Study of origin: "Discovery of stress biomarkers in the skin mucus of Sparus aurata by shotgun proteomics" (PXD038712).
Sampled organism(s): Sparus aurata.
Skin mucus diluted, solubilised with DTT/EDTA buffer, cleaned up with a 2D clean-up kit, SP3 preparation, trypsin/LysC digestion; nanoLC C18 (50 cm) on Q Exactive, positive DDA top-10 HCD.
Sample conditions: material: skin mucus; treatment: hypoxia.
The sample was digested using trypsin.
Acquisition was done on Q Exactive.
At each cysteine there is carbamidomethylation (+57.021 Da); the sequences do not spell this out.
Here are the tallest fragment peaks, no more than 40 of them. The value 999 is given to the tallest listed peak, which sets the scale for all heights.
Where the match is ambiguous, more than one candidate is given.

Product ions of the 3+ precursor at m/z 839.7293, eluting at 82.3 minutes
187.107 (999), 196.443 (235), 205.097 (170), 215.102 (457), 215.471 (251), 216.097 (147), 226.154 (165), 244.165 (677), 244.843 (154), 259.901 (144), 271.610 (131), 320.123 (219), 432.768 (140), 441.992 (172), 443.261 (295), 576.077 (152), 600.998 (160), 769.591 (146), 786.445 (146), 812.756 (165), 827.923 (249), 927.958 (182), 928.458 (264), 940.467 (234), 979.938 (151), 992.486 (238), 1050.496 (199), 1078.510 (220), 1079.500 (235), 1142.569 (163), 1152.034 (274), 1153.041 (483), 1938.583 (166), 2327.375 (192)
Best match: DVFGDEAETGAVRETPDLGDGAAPK
Confidence in the match: 90%
Also possible: none close
Calculated mass: 2516.1667 Da; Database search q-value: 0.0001; Protein: U4/U6 small nuclear ribonucleoprotein Prp3 (PRPF3, A0A671WNI9); Residues: 93-117; Species: Sparus aurata; Neutral mass: 2516.166 Da; Stretches of unproven order: D1-V2, G4-D5, A7-E8, T9-T15, P16-D20, G21-A23, P24-K25
Peak annotations: 187.107 = a2+; 205.097 = int. FG; 215.102 = b2+; 226.154 = y2-H2O+; 244.165 = y2+; 320.123 = int. FGD; 443.261 = y5+; 827.923 = y17++; 927.958 = y19++; 928.458 = y19++ isotope; 940.467 = y10+; 992.486 = y20++; 1078.510 = y22++; 1152.034 = y23++